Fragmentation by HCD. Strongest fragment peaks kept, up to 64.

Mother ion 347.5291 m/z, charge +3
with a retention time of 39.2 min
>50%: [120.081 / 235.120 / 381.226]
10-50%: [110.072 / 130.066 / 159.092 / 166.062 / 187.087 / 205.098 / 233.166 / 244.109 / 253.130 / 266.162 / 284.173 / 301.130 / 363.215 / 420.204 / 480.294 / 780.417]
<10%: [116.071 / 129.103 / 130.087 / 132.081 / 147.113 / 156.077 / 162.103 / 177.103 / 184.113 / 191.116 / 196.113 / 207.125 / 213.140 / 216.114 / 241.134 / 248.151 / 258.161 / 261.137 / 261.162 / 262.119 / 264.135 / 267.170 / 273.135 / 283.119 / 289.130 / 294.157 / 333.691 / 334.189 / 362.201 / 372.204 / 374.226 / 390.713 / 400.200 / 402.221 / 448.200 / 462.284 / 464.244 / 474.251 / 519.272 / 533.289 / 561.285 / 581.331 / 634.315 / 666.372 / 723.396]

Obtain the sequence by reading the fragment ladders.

Since the precursor at m/z 347.5291 has charge 3+, its neutral mass is 1039.565 Da.

Take water plus a proton (19.018) as the start and read the y series from the C-terminus:
y1 147.113: +128.095 = K
y2 284.173: +137.060 = H
y3 381.226: +97.053 = P
y4 480.294: +99.068 = V
y5 666.372: +186.078 = W
y6 723.396: +57.024 = G
y7 780.417: +57.021 = G
From the last y ion to the intact peptide (MH+): 260.16 = perhaps F + L/I (order unknown)

b fragments, read from the N-terminus, starting with one proton (1.007):
b2 261.162: +260.155 = perhaps F + L/I (order unknown)
b? 561.285: +300.123 = perhaps H + Y, or N + W (order unknown)

These steps get as far as [260.155 Da]GGWVPHK, leaving the gaps open.

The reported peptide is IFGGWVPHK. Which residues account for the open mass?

IF accounts for the 260.155 gap (calc. 260.152).
The whole peptide comes to 1039.560 Da, against 1039.565 measured.

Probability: 99%
Labelled peaks:
| m/z | ion |
|---|---|
| 147.113 | y1 +K |
| 284.173 | y2 +H |
| 381.226 | y3 +P |
| 191.116 | y3²⁺ |
| 480.294 | y4 +V |
| 666.372 | y5 +W |
| 333.691 | y5²⁺ |
| 723.396 | y6 +G |
| 362.201 | y6²⁺ |
| 780.417 | y7 +G |
| 390.713 | y7²⁺ |
| 464.244 | y8²⁺ +F |
| 261.162 | b2 +IF |
| 561.285 | b5 +GGW |
| 129.103 | y1-H2O |
| 130.087 | y1-NH3 |
| 266.162 | y2-H2O |
| 363.215 | y3-H2O |
| 462.284 | y4-H2O |
| 233.166 | a2 |
| 533.289 | a5 |
| 177.103 | FG-CO internal |
| 205.098 | FG internal |
| 207.125 | PH-CO internal |
| 216.114 | GW-CO internal |
| 235.120 | PH internal |
| 244.109 | GW internal |
| 262.119 | FGG internal |
| 301.130 | GGW internal |
| 334.189 | VPH internal |
| 400.200 | GGWV internal |
| 448.200 | FGGW internal |
| 110.072 | imm(H) |
| 120.081 | imm(F) |
| 159.092 | imm(W) |